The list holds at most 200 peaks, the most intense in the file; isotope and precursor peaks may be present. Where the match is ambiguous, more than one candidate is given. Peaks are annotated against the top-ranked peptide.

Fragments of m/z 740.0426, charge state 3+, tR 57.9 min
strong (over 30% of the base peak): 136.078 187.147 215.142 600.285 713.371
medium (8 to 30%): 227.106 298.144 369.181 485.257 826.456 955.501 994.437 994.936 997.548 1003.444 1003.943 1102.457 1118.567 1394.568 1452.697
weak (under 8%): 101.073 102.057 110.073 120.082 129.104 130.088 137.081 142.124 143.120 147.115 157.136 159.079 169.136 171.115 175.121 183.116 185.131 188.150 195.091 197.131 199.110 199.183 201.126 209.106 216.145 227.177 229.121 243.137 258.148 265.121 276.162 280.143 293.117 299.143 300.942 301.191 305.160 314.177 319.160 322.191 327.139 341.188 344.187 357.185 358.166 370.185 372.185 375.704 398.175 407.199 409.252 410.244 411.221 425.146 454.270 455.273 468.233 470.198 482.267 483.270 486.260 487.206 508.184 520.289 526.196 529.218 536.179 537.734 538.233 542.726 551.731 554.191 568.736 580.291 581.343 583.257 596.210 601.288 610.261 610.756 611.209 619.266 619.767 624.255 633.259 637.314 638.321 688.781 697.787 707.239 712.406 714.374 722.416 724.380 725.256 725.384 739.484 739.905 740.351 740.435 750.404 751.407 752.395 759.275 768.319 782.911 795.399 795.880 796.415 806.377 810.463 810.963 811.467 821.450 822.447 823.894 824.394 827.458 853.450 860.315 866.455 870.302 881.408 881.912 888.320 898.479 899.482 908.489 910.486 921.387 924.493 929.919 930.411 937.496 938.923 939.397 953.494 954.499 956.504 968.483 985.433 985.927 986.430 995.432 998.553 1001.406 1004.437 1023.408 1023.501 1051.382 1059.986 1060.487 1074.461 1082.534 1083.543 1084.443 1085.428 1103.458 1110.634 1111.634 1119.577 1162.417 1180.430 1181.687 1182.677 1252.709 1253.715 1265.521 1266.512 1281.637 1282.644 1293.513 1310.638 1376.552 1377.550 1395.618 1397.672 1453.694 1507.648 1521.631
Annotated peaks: 147.12 = y1 +K, 276.16 = y2 +E, 407.20 = y3 +M, 520.29 = y4 +L, 724.38 = y6 +GF, 866.46 = y8 +AA, 953.49 = y9 +S, 1082.53 = y10 +E, 1310.64 = y12 +N(deam)L, 1397.67 = y13 +S, 209.11 = b2 +AH, 280.14 = b3 +A, 580.29 = b6 +SNV, 637.31 = b7 +G, 319.16 = b7^2, 750.40 = b8 +I, 375.70 = b8^2, 411.22 = b9^2 +A, 1023.50 = b11 +SN(deam), 129.10 = y1-18, 130.09 = y1-17, 258.15 = y2-18, 1118.57 = b12-18, 102.06 = imm. E, 110.07 = imm. H, 120.08 = imm. F, 638.32 = b7+i, 725.38 = y6+i, 751.41 = b8+i, 954.50 = y9+i, 1083.54 = y10+i, 1119.58 = b12-18+i
Assignment: AHASNVGIASN(deam)LESAAGFLMEK
Chance of being right: 80%
Other contenders: AHASNVGIASNLESAAGFLMEK selected as M+1, probability 10%
The extra dalton could be deamidation or an isotope peak.
Measured neutral mass: 2217.106 Da

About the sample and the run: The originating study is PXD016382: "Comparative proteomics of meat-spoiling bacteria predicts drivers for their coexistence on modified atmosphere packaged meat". Experimental condition: material: bacterial cells; medium: meat simulation medium; time: exponential growth phase. The proteins underwent trypsin digestion. Precursors were fragmented using HCD; instrument: Q Exactive HF-X.